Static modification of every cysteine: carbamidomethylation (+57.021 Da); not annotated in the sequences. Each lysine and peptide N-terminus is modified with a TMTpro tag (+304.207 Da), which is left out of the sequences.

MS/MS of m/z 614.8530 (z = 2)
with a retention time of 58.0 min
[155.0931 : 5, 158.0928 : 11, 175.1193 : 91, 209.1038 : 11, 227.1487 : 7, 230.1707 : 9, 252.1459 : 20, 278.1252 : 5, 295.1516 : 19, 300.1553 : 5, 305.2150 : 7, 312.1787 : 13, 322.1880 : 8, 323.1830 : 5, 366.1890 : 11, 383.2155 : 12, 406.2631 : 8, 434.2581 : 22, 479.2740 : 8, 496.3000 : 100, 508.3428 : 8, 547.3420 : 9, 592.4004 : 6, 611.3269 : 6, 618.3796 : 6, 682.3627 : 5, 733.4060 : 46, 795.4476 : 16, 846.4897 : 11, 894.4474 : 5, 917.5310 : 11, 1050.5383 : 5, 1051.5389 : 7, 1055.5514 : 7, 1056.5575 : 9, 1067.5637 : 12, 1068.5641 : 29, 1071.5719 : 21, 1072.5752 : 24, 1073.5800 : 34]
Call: ELADIAHR
Assignment confidence: confident
Molecular formula: C47[13C]7H90N14[15N]2O16
Error: +1.5 ppm
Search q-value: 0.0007
Precursor neutral mass: 1227.691 Da
Order taken from the database: none
Peak assignments:
175.1193	y1+
312.1787	y2+
383.2155	y3+
496.3000	y4+
611.3269	y5+
682.3627	y6+
795.4476	y7+
434.2581	b1+
547.3420	b2+
618.3796	b3+
733.4060	b4+
846.4897	b5+
917.5310	b6+
158.0928	y1-NH3+
295.1516	y2-NH3+
366.1890	y3-NH3+
479.2740	y4-NH3+
406.2631	a1+
209.1038	int AH
300.1553	int LAD
322.1880	int IAH
305.2150	tag ion

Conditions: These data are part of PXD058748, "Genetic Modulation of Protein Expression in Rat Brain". The sample is from Rattus norvegicus. Sample details: material: whole brain. Peptides were produced with trypsin as the protease. How were the spectra acquired? On Orbitrap Fusion, using HCD.